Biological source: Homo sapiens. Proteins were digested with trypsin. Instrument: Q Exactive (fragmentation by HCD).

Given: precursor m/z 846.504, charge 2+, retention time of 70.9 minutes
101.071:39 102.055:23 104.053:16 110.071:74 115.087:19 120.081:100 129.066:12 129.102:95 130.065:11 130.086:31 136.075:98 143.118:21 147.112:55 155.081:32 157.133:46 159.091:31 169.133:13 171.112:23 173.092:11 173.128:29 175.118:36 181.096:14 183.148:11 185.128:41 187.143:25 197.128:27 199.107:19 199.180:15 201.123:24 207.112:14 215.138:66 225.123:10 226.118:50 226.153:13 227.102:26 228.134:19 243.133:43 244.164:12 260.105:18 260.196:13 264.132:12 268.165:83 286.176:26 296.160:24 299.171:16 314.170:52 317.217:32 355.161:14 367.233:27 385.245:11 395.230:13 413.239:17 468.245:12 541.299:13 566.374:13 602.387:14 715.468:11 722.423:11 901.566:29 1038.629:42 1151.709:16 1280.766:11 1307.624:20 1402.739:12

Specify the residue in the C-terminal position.
Lysine (K)

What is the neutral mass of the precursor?
Using (m/z − 1.00728) × 2, the mass is 1690.993 Da.

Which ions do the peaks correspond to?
{"147.112": "y1 +K", "260.196": "y2 +I", "317.217": "y3 +G", "602.387": "y6 +TAI", "715.468": "y7 +I", "901.566": "y9 +SV", "1038.629": "y10 +H", "1151.709": "y11 +I", "243.133": "b2 +EI", "314.170": "b3 +A", "413.239": "b4 +V", "541.299": "b5 +Q", "129.102": "y1-H2O", "130.086": "y1-NH3", "225.123": "b2-H2O", "296.160": "b3-H2O", "395.230": "b4-H2O", "102.055": "a1", "215.138": "a2", "286.176": "a3", "385.245": "a4", "299.171": "AVQ internal", "101.071": "imm. Q", "110.071": "imm. H"}

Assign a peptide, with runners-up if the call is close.
EIAVQIHSVITAIGIK
Probability: 0.99